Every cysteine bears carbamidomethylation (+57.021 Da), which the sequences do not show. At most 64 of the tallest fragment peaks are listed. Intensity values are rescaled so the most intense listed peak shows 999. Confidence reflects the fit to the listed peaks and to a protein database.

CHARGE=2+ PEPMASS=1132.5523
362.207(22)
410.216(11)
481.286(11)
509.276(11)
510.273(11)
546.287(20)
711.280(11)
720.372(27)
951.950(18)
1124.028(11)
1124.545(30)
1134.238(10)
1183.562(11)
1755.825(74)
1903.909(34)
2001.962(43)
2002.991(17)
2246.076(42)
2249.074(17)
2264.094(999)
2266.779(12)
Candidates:
1. YVVFPNPTYDEFFVGNIDK, 90%
Modifications: none
Formula: C109H150N22O31
Error: +2.8 ppm
Matched intensity: 86%
Bond coverage: 6 of 18
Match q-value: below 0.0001
Source protein: T9SS C-terminal target domain-containing protein (D1632_01190, A0A3M7LDK6)
Species: Chryseobacterium nematophagum
Precursor neutral mass: 2263.090 Da
Peak assignments: y5 = 546.287, y10 = 1183.562, y15 = 1755.825, y16++ = 951.950, y17 = 2001.962, b3 = 362.207, b4 = 509.276, b6 = 720.372, precursor-NH3++ = 1124.028, precursor = 2264.094

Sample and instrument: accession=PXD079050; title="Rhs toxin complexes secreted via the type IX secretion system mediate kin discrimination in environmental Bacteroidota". The analysed material came from Chryseobacterium nematophagum. Proteins were proteolysed with trypsin. The instrument in this experiment was timsTOF HT.